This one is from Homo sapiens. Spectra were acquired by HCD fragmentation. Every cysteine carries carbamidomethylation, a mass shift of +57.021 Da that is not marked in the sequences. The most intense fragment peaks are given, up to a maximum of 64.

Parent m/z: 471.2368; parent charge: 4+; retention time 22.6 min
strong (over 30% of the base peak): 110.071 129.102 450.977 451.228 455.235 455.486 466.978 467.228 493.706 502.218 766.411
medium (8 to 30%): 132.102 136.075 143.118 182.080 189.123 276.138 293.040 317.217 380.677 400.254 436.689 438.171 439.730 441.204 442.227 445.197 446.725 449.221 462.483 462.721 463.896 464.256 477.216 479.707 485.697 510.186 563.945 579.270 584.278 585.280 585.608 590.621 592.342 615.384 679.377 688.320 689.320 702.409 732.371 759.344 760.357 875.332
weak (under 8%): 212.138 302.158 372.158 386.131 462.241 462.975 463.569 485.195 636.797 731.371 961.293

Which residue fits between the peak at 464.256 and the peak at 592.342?
Here the gap is 128.086, a match for lysine (K) with its residue mass of 128.095.

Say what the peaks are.
b8 2+ 502.218, b8-NH3 2+ 493.706, parent-NH3 4+ M+1 467.228, Imm-H 110.071, y7 766.411, parent-NH3 4+ 466.978, parent-CH4SO 4+ 455.235, parent-CH4SO 4+ M+1 455.486, b7 2+ 445.197, y6 679.377, y3 317.217, b6 760.357, y2 189.123, b4-NH3 477.216, y7-CH4SO 702.409, y4 464.256, y1 132.102, y6-CH4SO 615.384, b7-NH3 2+ 436.689, y4-CH4SO 400.254, b6 2+ 380.677, y15 3+ 585.280, int. KM(+15.99) 276.138, b15 3+ 584.278, y5 592.342, b11-H2O 2+ 636.797, y12 3+ 463.569, b6-NH3 2+ 372.158

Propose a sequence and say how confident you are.
#1 KNNHHEENISSKM(+15.99)KGL, 0.99